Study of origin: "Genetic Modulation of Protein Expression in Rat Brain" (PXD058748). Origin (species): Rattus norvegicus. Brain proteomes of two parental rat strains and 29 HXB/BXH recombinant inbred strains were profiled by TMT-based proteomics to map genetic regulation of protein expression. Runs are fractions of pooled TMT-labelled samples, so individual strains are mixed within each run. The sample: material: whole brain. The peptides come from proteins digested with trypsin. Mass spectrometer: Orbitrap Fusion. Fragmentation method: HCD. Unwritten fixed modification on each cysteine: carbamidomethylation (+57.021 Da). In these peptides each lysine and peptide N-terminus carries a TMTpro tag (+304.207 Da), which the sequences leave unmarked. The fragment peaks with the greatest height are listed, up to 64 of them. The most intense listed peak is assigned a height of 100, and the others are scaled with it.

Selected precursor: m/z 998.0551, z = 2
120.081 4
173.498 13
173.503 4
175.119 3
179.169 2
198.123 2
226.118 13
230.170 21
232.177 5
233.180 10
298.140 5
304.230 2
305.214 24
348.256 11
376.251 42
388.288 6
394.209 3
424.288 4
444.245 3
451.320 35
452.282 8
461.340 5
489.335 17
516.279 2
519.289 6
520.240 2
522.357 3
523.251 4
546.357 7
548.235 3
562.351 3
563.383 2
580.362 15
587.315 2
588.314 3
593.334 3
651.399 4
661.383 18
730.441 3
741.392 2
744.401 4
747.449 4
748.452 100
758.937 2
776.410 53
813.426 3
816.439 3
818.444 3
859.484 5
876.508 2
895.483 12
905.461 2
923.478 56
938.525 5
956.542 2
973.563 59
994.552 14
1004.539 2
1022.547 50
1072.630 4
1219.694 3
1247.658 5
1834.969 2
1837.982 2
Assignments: 120.081 -> immonium F, 198.123 -> PQ-CO internal, 226.118 -> PQ internal, 298.140 -> PAE internal, 305.214 -> intact tag, 348.256 -> a1, 376.251 -> b1, 394.209 -> PQPA internal, 451.320 -> y1, 461.340 -> a2, 489.335 -> b2, 523.251 -> PQPAE internal, 546.357 -> b3, 562.351 -> y2-H2O, 580.362 -> y2, 651.399 -> y3, 661.383 -> b4, 730.441 -> y4-H2O, 748.452 -> y4, 776.410 -> b5, 859.484 -> y5-NH3, 876.508 -> y5, 895.483 -> a6, 905.461 -> b6-H2O, 923.478 -> b6, 956.542 -> y6-NH3, 973.563 -> y6, 994.552 -> a7, 1004.539 -> b7-H2O, 1022.547 -> b7, 1072.630 -> y7, 1219.694 -> y8, 1247.658 -> b9
Potential peptides:
#1 ALGDDFVPQPAEK: 99%
Theoretical neutral mass: 1994.0970 Da
Precursor mass error: -0.7 ppm
Intensity explained: 81%
Order taken from the database: none